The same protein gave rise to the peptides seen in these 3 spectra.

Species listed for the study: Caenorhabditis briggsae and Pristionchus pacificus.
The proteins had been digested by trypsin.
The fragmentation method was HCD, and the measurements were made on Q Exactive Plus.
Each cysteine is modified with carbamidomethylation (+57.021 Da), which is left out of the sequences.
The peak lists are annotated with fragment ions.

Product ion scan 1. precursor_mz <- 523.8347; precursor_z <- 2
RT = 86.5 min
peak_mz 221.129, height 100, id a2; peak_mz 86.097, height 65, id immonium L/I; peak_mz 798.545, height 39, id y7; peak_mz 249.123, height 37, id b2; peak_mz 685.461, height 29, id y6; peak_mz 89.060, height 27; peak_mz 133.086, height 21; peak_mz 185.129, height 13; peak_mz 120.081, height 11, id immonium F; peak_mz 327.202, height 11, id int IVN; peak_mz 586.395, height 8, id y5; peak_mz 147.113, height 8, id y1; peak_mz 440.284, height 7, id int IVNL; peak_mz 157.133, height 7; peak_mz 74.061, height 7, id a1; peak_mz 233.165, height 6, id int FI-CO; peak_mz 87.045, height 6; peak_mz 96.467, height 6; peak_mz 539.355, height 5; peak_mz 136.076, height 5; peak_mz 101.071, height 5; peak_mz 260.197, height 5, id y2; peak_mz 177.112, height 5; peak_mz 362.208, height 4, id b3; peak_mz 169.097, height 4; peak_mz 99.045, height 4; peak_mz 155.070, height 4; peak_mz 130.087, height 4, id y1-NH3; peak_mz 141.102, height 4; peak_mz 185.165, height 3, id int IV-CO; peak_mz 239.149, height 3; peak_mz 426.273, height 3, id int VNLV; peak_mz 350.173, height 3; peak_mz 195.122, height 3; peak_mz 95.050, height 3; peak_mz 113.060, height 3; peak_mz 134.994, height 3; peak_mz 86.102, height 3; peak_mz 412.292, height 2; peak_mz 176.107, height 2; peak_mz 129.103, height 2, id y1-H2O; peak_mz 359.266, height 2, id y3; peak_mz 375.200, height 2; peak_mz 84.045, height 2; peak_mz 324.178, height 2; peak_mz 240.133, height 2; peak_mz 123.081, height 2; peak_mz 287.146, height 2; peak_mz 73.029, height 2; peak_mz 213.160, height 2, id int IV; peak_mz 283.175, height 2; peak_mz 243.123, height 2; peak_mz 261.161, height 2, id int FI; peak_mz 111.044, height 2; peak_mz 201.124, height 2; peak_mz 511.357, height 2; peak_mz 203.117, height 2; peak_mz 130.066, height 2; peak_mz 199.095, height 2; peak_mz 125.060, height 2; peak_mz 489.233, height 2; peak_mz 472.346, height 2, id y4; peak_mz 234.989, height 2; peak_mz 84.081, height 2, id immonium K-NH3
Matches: {"TFIVNLVLK": "99%"}

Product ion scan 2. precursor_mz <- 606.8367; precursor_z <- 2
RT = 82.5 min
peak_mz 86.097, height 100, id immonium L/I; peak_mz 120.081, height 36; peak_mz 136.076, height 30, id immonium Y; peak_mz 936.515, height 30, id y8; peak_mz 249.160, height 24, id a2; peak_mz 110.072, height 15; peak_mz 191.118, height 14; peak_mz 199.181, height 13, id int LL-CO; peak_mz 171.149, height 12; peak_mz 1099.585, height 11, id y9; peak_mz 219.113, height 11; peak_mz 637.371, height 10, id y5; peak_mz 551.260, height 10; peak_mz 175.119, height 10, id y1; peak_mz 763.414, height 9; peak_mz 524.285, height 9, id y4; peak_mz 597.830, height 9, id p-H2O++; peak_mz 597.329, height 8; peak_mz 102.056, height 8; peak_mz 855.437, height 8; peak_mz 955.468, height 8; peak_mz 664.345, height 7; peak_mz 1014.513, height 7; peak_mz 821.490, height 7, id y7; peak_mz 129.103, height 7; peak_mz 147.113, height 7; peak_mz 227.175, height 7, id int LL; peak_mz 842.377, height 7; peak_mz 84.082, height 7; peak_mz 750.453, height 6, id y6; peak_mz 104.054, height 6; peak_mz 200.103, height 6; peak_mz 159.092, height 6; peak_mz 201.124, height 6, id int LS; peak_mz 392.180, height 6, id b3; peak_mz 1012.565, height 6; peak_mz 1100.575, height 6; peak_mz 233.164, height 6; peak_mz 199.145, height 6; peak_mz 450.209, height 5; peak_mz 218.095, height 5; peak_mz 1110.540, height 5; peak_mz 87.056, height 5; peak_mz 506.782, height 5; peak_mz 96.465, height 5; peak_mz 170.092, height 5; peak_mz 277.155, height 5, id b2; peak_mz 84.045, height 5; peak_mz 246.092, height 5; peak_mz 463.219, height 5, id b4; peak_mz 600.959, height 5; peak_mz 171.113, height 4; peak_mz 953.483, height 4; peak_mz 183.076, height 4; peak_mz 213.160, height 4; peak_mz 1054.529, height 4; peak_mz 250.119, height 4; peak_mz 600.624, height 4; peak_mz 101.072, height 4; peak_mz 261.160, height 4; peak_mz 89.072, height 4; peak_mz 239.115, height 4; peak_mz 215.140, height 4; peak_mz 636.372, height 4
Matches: {"IYDALLSVYR": "99%"}

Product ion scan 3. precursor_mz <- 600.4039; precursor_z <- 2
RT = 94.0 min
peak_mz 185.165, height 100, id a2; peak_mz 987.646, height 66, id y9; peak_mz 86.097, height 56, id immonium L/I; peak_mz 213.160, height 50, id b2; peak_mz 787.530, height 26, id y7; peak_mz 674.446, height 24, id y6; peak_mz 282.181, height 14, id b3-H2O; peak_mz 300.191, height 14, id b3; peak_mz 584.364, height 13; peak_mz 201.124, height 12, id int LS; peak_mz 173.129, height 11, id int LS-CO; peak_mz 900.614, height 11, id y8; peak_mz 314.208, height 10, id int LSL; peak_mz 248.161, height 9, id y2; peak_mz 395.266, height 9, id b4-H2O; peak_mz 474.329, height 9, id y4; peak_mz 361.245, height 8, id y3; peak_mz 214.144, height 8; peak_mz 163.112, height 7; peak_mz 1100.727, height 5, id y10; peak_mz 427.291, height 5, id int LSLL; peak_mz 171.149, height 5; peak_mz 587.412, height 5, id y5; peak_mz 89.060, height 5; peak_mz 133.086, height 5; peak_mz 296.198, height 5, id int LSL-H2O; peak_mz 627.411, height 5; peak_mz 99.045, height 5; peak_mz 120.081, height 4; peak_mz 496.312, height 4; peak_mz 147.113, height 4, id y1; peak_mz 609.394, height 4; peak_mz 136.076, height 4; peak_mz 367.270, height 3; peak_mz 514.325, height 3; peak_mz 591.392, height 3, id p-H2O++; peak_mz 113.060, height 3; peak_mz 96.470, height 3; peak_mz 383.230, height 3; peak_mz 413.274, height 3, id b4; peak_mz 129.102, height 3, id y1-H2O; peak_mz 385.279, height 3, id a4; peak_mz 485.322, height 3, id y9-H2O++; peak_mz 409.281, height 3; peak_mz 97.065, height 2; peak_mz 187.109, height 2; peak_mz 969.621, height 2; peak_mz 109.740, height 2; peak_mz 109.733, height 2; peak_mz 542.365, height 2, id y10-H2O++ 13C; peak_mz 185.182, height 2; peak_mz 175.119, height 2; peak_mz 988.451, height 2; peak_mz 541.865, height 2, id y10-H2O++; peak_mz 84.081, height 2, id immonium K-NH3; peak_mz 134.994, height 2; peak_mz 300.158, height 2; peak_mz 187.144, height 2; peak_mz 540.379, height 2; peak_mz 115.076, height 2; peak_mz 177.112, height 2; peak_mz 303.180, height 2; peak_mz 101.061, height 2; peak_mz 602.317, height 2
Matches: {"VLSLLSIIITK": "99%"}

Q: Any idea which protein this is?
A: Xpo-1 (WBGene00099075, A0A2A6C0V1, Pristionchus pacificus).

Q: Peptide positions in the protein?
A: TFIVNLVLK (126-134), IYDALLSVYR (781-790), VLSLLSIIITK (868-878).

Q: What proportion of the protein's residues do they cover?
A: 30 of 1158 residues (3%).